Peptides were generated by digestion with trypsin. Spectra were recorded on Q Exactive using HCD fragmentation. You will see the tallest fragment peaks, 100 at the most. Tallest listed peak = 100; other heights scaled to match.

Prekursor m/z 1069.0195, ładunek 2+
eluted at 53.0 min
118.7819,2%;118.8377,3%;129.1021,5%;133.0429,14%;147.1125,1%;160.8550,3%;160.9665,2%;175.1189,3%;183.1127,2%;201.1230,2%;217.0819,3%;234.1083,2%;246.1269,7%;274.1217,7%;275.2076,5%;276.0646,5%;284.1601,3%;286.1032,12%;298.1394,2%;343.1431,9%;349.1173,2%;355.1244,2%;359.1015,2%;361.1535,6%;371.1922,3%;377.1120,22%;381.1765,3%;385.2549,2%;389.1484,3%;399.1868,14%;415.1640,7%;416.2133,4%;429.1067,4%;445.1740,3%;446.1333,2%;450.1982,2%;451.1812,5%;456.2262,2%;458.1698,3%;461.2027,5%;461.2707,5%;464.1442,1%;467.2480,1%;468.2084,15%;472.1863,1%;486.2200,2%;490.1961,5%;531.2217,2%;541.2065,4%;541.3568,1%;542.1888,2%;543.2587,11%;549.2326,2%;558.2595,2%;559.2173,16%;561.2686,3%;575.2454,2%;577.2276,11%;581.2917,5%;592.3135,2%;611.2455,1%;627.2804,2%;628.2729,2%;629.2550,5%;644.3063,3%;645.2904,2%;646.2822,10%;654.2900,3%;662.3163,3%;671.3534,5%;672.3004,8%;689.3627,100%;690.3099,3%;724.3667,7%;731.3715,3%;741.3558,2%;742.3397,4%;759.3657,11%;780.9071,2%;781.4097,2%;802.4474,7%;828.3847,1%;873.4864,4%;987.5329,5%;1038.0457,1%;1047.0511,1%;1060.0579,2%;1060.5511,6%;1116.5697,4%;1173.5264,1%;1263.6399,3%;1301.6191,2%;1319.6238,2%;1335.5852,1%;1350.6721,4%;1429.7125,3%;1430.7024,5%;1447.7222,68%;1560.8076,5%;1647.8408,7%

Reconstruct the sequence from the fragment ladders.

Precursor m/z = 1069.0195, charge = 2+, neutral mass = 2136.024 Da.

y-ion ladder, read starting at the C-terminus, from H2O plus a proton (19.018):
y1 147.1125: +128.0947 = K
y2 275.2076: +128.0951 = K
y(n) 461.2707: +186.0631 = a gap consistent with W, or A + D, or E + G
y(n) 592.3135: +131.0428 = M
y(n) 689.3627: +97.0492 = P
y(n) 802.4474: +113.0847 = L/I
y(n) 873.4864: +71.0390 = A
y(n) 987.5329: +114.0465 = N
y(n) 1116.5697: +129.0368 = E
y(n) 1263.6399: +147.0702 = F
y(n) 1350.6721: +87.0322 = S
y(n) 1447.7222: +97.0501 = P
y(n) 1560.8076: +113.0854 = L/I
y(n) 1647.8408: +87.0332 = S
Difference between MH+ and the last y ion: 489.19 = a stretch that the mass alone does not identify

b-ion ladder, read starting at the N-terminus, from a single proton (1.007):
b2 217.0819: +216.0746 = a gap consistent with D + T, or E + S
b3 377.1120: +160.0301 = C(+57.02)
b4 490.1961: +113.0841 = L/I
b5 577.2276: +87.0315 = S
b6 690.3099: +113.0823 = L/I
b(n) 1335.5852: +645.2753 = a stretch that the mass alone does not identify

Result: [gap 216.0746]C[+57.0215]LSLPSFENALPM[gap 186.0631]KK, incomplete where a mass is shown. L is written for L/I.

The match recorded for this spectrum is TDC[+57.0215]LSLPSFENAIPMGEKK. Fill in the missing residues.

TD accounts for the 216.0746 gap (calc. 216.075).
GE accounts for the 186.0631 gap (calc. 186.064).
The whole peptide comes to 2136.023 Da, against 2136.024 measured.

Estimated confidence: near certain
Matched peaks: y1-18 129.10; imm(C(cam)) 133.04; y1 147.11; internal LS-18 183.11; internal LS 201.12; b2 217.08; internal C[+57.0215]L-28 246.13; internal C[+57.0215]L 274.12; y2 275.21; internal DC[+57.0215] 276.06; internal C[+57.0215]LS-18 343.14; a3 349.12; b3-18 359.10; internal C[+57.0215]LS 361.15; b3 377.11; internal DC[+57.0215]L 389.15; internal PMGE 415.16; internal PSFE 461.20; y4 461.27; b4-18 472.19; b4 490.20; internal PMGEK 543.26; a5 549.23; b5-18 559.22; internal PSFEN 575.25; b5 577.23; y5 592.31; internal PSFENA 646.28; a6 662.32; y6-18 671.35; b6-18 672.30; y6 689.36; b6 690.31; y13^2 724.37; y14^2 780.91; y14^2+i 781.41; y7 802.45; y8 873.49; y9 987.53; y10 1116.57; y11 1263.64; b12 1335.59; y12 1350.67; y13-18 1429.71; y13-17 1430.70; y13 1447.72; y14 1560.81; y15 1647.84